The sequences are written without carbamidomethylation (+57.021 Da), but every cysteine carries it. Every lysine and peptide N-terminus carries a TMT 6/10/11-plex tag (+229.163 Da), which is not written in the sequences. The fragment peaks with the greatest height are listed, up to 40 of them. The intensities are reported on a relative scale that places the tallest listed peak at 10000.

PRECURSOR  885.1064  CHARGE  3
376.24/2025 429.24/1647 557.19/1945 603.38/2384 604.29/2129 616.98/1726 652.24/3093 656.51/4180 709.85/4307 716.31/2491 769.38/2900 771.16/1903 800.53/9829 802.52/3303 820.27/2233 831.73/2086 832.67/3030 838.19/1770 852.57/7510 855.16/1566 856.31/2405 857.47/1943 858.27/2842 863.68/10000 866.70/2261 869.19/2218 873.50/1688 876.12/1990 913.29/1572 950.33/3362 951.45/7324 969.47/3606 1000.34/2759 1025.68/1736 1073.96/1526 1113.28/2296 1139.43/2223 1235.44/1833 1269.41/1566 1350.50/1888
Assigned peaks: 376.24 (y1 +K), 603.38 (y3 +NI), 716.31 (y4 +I), 863.68 (y5 +F), 950.33 (y6 +S), 1350.50 (y10), 913.29 (y15++), 656.51 (b3 +CEH), 771.16 (b4 +D), 616.98 (b9++), 652.24 (b10++ +A), 709.85 (b11++ +N[Deamidated]), 802.52 (b13++ +GE), 852.57 (b14++ +V), 969.47 (b16++ +SF), 1139.43 (b19++ +INI), 855.16 (y14-H2O++), 1073.96 (b18-H2O++)
Best match: CEHDGVM[Oxidation]TGAN[Deamidated]GEVSFINIK
Estimated probability: 98%
Close rivals: none in contention
PTMs: oxidation on M7 and deamidation on N11 | Formula: C107[13C]8H183N27[15N]2O38S2 | Error: +1.7 ppm | Backbone bonds with an ion: 12 of 19 | From protein: Eukaryotic translation initiation factor 3 subunit D (EIF3D, O15371) | Residues: 375-394

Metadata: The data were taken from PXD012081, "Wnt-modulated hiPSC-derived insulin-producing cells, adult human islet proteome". The sample under study is from Homo sapiens. The enzyme used for digestion was trypsin. Tandem mass spectra were obtained on Orbitrap Fusion by means of CID fragmentation. Fragment masses are of low resolution, good to about 0.5 m/z.